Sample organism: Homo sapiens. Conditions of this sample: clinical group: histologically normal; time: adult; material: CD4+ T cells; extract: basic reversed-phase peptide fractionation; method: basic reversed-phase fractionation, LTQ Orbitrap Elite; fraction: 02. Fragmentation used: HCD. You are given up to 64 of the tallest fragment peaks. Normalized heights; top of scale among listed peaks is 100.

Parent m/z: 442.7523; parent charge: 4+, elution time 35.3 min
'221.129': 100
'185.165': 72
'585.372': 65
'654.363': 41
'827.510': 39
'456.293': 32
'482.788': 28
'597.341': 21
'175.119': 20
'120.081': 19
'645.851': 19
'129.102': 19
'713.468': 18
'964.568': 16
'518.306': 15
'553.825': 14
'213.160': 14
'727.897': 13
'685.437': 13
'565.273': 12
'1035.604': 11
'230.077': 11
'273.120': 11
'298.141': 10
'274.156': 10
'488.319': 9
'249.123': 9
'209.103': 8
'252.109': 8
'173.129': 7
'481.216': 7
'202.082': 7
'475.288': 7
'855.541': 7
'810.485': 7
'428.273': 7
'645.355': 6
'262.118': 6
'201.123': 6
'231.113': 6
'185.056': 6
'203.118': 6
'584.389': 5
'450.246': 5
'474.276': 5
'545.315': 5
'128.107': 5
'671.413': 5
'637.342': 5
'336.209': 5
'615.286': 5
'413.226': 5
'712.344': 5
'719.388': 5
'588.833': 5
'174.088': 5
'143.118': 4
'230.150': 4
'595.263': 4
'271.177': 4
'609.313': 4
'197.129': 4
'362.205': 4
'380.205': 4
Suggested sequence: LVTFNSAAHNKPSLIR - almost certain, 99%
Modifications: none | Calculated mass: 1766.9792 Da | Mass error: +0.5 ppm | Bond coverage: 12 of 15 | Source protein: Cullin-associated NEDD8-dissociated protein 1 (CAND1, Q86VP6) | Neutral mass: 1766.980 Da | Order taken from the database: L1-V2, S13-I15
Ion assignments: 120.081 (imm F); 173.129 (internal VT-CO); 174.088 (internal NS-CO); 175.119 (y1); 185.165 (a2); 201.123 (internal VT); 202.082 (internal NS); 209.103 (internal AH); 213.160 (b2); 221.129 (internal TF-CO); 231.113 (internal TF-H2O); 249.123 (internal TF); 252.109 (internal HN); 262.118 (internal FN); 271.177 (y2-NH3); 273.120 (internal NSA); 380.205 (internal HNK); 474.276 (y8-NH3^2+); 482.788 (y8^2+); 488.319 (y4); 518.306 (y9^2+); 545.315 (y10-NH3^2+); 553.825 (y10^2+); 585.372 (y5); 588.833 (y11-NH3^2+); 597.341 (y11^2+); 645.355 (y12-H2O^2+); 645.851 (y12-NH3^2+); 654.363 (y12^2+); 713.468 (y6); 719.388 (y13-NH3^2+); 727.897 (y13^2+); 810.485 (y7-NH3); 827.510 (y7); 964.568 (y8); 1035.604 (y9)